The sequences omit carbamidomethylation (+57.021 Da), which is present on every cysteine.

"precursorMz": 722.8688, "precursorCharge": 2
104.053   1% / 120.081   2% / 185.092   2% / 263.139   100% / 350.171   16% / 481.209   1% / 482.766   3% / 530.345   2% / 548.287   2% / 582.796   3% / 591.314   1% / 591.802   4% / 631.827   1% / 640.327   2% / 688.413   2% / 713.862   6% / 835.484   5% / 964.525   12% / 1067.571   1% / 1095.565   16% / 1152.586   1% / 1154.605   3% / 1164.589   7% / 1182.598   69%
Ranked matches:
1. IRIFSAFEMSPF: high
Calculated monoisotopic mass: 1443.7221 Da
Share of listed intensity explained: 99%
Backbone bonds with an ion: 7 of 11
Precursor neutral mass: 1443.723 Da
Annotation: 104.053 Imm-M | 120.081 Imm-F | 185.092 internal SP | 263.139 y2 | 350.171 y3 | 481.209 y4 | 482.766 b8++ | 530.345 b4 | 548.287 b9++ | 582.796 b10-H2O++ | 591.802 b10++ | 640.327 b11++ | 688.413 b6 | 713.862 p-H2O++ | 835.484 b7 | 964.525 b8 | 1067.571 a9 | 1095.565 b9 | 1154.605 a10 | 1164.589 b10-H2O | 1182.598 b10

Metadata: Conditions of this sample: run type: standard. The technique used to fragment the peptides was HCD. Origin: chemical peptide synthesis.